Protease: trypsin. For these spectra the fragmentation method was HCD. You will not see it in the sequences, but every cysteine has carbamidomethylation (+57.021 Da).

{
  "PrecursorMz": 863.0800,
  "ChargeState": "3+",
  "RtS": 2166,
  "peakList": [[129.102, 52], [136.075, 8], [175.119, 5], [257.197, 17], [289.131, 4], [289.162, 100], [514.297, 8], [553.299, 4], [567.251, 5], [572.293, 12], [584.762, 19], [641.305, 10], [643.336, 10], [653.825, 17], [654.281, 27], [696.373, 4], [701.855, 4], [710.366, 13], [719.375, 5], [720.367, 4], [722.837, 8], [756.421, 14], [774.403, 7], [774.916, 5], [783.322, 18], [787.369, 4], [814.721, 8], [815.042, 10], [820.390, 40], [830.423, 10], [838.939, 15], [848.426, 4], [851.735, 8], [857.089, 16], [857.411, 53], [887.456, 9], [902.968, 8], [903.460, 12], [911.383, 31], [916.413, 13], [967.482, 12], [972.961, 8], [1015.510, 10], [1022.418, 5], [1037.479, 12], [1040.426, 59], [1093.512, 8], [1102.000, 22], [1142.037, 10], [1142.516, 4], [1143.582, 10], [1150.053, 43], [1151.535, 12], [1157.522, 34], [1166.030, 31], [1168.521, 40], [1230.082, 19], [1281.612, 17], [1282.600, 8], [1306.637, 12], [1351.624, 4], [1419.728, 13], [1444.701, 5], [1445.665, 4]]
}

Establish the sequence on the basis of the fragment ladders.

The precursor's neutral mass is 2586.218 Da, given m/z 863.0800 and charge 3+.

With water plus a proton (19.018) as the starting point, the y ladder from the C-terminus reads:
y1 175.119: +156.101 = R
y2 289.162: +114.043 = N
y4 567.251: +278.089 = tentatively D + Y, or F + M, or M + M(+15.99), order unknown
y5 654.281: +87.030 = S
y6 783.322: +129.041 = E
y7 911.383: +128.061 = Q
y8 1040.426: +129.043 = E
y9 1168.521: +128.095 = K
y10 1281.612: +113.091 = L/I
From the last y ion to the intact peptide (MH+): 1305.61 = residues left unassigned

In the b series, reading runs from the N-terminus and begins at a proton (1.007):
b2 257.197: +256.190 = tentatively K + K
b4 514.297: +257.100 = tentatively A + W, or C(+57.02) + P, or E + Q, order unknown
b5 643.336: +129.039 = E
b6 756.421: +113.085 = L/I
b7 887.456: +131.035 = M
b8 1015.510: +128.054 = Q
b9 1143.582: +128.072 = Q
b10 1306.637: +163.055 = Y
b11 1419.728: +113.091 = L/I

These steps get as far as [gap 256.190][gap 257.100]ELMQQYLKEQES[gap 278.089]NR, leaving the gaps open. Each L may be isoleucine.

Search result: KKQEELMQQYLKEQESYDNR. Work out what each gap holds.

- KK: calculated 256.190, observed 256.190
- QE: calculated 257.101, observed 257.100
- YD: calculated 278.090, observed 278.089
Its calculated mass is 2586.238 Da, and the precursor gives 2586.218.

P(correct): 90%
Interpreted peaks: 129.10: b2 2+; 136.08: Imm-Y; 175.12: y1; 257.20: b2; 289.16: y2; 514.30: b4; 567.25: y4; 572.29: b9 2+; 584.76: y9 2+; 641.31: y10 2+; 643.34: b5; 653.83: b10 2+; 654.28: y5; 701.86: b11-NH3 2+; 710.37: b11 2+; 722.84: y11 2+; 756.42: b6; 783.32: y6; 820.39: y19 3+; 830.42: b13-NH3 2+; 838.94: b13 2+; 857.09: prec-H2O 3+; 857.41: prec-NH3 3+; 887.46: b7; 902.97: b14 2+; 911.38: y7; 916.41: y14 2+; 967.48: b15 2+; 972.96: y15 2+; 1015.51: b8; 1022.42: y8-H2O; 1037.48: y16 2+; 1040.43: y8; 1102.00: y17 2+; 1143.58: b9; 1150.05: b18 2+; 1157.52: y18-NH3 2+; 1166.03: y18 2+; 1168.52: y9; 1230.08: y19 2+; 1281.61: y10; 1306.64: b10; 1419.73: b11